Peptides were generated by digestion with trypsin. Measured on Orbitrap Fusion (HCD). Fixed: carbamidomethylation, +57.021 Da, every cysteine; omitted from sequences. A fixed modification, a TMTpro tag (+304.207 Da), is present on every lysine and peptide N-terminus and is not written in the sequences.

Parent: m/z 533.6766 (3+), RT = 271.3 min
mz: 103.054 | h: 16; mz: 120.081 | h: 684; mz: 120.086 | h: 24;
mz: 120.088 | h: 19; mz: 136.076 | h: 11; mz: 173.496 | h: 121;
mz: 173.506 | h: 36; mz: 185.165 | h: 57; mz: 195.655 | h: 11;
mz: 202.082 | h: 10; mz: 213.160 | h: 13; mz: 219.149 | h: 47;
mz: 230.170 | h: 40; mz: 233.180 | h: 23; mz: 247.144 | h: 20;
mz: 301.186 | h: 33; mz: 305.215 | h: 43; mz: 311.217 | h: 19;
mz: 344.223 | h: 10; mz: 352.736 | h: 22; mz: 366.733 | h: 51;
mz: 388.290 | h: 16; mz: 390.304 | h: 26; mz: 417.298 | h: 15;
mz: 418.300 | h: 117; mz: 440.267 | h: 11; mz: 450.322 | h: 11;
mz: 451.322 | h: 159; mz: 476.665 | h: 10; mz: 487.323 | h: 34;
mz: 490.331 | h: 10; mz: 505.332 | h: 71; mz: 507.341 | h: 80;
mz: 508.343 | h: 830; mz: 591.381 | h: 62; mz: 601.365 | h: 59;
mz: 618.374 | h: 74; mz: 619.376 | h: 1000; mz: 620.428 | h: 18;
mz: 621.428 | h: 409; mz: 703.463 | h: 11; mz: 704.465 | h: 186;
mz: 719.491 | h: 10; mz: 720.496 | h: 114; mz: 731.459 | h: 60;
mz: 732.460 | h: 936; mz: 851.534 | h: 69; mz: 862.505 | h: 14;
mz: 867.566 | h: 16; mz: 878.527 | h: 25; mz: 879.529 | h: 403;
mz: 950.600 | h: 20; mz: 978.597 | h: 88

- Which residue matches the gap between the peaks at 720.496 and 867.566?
  Gap: 147.070 | Match: phenylalanine (F) | Residue mass: 147.068

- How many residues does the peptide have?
  It has 9 residues.

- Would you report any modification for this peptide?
  Nope.

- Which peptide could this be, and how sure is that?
  LSNIFVIGK, probability 99%

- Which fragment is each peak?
  120.081 = F immonium, 185.165 = int VI-CO, 202.082 = int SN, 213.160 = int VI, 219.149 = int FV-CO, 247.144 = int FV, 305.215 = intact tag, 311.217 = y3++, 390.304 = a1, 418.300 = b1, 451.322 = y1, 487.323 = b2-H2O, 490.331 = y2-H2O, 505.332 = b2, 508.343 = y2, 591.381 = a3, 601.365 = b3-H2O, 619.376 = b3, 621.428 = y3, 703.463 = y4-NH3, 704.465 = a4, 720.496 = y4, 732.460 = b4, 851.534 = a5, 862.505 = b5-NH3, 867.566 = y5, 879.529 = b5, 950.600 = a6, 978.597 = b6

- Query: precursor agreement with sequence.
  Error in ppm: +1.7 (calculated m/z 533.6757).

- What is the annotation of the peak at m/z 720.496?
  The ion y4 accounts for m/z 720.496: the last 4 residues (VIGK), charge 1+.

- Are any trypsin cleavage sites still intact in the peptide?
  No missed cleavages.